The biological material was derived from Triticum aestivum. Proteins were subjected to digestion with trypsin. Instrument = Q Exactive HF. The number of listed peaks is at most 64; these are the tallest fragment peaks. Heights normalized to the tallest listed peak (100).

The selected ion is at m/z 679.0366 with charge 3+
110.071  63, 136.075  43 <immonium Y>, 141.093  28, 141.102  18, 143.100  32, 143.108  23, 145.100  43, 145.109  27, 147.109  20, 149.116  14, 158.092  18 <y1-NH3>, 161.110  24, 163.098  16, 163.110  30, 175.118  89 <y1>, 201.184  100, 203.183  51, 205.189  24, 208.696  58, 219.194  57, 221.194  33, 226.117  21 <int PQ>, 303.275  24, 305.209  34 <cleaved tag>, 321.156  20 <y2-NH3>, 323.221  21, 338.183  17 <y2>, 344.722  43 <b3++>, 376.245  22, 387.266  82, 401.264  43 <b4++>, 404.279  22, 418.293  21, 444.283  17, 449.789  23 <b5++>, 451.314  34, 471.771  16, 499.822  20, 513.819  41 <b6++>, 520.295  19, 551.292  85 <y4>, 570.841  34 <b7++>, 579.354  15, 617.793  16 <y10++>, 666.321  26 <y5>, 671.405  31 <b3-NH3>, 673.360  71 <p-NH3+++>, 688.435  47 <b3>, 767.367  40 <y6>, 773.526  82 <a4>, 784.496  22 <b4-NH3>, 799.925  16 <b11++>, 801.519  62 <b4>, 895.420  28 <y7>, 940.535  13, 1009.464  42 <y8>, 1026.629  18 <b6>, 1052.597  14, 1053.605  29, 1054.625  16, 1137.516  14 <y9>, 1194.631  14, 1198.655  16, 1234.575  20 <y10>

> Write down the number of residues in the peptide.
14 residues long.

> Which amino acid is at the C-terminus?
Arginine (R)

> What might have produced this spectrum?
1. [iTRAQ8plex]-RLNLPQNQTDNVYR, 99%

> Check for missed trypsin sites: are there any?
1, C-terminal to R1.